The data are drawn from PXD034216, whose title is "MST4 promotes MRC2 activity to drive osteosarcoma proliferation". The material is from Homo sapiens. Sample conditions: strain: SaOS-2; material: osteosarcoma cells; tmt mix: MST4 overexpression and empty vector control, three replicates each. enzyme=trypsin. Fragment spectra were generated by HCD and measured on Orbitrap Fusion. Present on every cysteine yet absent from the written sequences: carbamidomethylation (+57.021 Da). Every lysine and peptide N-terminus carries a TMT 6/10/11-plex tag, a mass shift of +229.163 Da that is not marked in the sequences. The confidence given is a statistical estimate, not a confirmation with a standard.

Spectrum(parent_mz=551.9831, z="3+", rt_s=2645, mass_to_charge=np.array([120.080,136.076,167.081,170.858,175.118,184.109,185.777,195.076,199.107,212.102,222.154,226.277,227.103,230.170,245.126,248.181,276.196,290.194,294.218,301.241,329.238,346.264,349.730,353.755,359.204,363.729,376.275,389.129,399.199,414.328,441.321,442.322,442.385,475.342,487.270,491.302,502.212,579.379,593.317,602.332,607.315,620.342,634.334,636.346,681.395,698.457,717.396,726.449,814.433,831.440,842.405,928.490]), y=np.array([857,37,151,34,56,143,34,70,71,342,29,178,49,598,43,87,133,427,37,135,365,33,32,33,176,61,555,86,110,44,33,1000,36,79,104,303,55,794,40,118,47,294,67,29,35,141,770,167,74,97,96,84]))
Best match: VLHFPNPEDK
P(correct): 99%
Formula: C71[13C]8H122N16[15N]2O20
Explained intensity: 81%
Bonds covered: 9 of 9
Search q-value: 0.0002
Organism: Homo sapiens
Neutral mass: 1652.927 Da
Annotated peaks:
- y1, 376.275
- y2, 491.302
- y3, 620.342
- y4, 717.396
- y4++, 359.204
- y5, 831.440
- y6, 928.490
- b1, 329.238
- b2, 442.322
- b3, 579.379
- b3++, 290.194
- b4, 726.449
- b4++, 363.729
- y3-H2O, 602.332
- a1, 301.241
- a2, 414.328
- a4, 698.457
- PN-CO internal, 184.109
- PE-CO internal, 199.107
- PN internal, 212.102
- PE internal, 227.103
- FP internal, 245.126
- F immonium, 120.080
- whole tag, 230.170